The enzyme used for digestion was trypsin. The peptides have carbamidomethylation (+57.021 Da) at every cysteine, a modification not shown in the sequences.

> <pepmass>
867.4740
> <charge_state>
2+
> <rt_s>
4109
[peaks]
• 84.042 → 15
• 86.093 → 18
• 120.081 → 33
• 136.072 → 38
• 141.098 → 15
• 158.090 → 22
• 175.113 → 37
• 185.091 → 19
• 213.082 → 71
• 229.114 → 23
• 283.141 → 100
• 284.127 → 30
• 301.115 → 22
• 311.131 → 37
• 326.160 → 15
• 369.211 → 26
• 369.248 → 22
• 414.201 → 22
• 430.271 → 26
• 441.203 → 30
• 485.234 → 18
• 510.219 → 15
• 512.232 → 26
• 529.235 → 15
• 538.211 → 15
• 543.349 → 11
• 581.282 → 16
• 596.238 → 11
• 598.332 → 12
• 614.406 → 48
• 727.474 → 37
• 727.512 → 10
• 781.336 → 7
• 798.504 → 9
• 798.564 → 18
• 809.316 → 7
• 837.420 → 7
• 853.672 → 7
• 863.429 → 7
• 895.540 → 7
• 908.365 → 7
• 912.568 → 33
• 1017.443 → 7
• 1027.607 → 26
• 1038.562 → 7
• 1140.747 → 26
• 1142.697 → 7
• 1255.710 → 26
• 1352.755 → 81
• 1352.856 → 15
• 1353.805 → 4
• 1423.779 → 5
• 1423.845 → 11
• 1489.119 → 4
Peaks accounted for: 175.113 is y1 | 430.271 is y4 | 543.349 is y5 | 614.406 is y6 | 727.474 is y7 | 798.504 is y8 | 912.568 is y9 | 1027.607 is y10 | 1255.710 is y12 | 1352.755 is y13 | 1423.779 is y14 | 311.131 is b2 | 158.090 is y1-NH3 | 895.540 is y9-NH3 | 136.072 is a1 | 283.141 is a2 | 185.091 is int. PD-CO | 213.082 is int. PD | 229.114 is int. DI | 301.115 is int. DNA | 369.248 is int. AIAL | 414.201 is int. IDNA | 86.093 is L/I immonium | 120.081 is F immonium
Peptide: YFAPDIDNAIALLAAR (very strong, 99%)
Modified residues: none | Calculated mass: 1732.9148 Da | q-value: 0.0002 | Order taken from the database: Y1-F2, D5-I6, L13-A15